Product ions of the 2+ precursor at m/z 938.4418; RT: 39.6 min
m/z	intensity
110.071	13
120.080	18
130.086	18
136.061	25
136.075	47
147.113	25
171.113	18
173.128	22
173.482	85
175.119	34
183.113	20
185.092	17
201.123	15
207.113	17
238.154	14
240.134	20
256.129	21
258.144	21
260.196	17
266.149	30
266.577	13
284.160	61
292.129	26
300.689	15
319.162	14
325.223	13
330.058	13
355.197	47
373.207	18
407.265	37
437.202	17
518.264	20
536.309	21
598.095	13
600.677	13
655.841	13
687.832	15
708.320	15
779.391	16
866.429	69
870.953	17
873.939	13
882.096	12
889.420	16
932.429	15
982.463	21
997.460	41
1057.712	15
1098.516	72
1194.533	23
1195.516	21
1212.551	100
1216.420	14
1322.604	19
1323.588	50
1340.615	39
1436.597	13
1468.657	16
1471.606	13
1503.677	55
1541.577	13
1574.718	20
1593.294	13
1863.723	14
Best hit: VTTAYQNTMSNEEFLK - 99%
Precursor mass error: -1.6 ppm; Explained intensity: 58%; Backbone bonds with an ion: 13 of 15; Observed mass: 1874.869 Da; Peptide ends: one end was not made by the enzyme; Order not fixed by the main ion series: V1-T2, N11-E12
Peak labels:
mz,ion
120.080,Imm-F
130.086,y1-NH3
136.075,Imm-Y
147.113,y1
173.128,a2
183.113,b2-H2O
201.123,b2
260.196,y2
284.160,b3-H2O
292.129,internal YQ
355.197,b4-H2O
373.207,b4
407.265,y3
437.202,internal TTAY
518.264,b5-H2O
536.309,y4
779.391,y6
866.429,y7
997.460,y8
1098.516,y9
1195.516,y10-NH3
1212.551,y10
1322.604,y11-H2O
1323.588,y11-NH3
1340.615,y11
1503.677,y12
1574.718,y13

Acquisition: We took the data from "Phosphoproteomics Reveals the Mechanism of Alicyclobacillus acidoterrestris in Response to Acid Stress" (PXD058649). Source organism: Alicyclobacillus acidoterrestris. Sample details: material: cells; medium: AAM medium. Peptides were generated by digestion with trypsin. These are HCD spectra acquired on Q Exactive HF.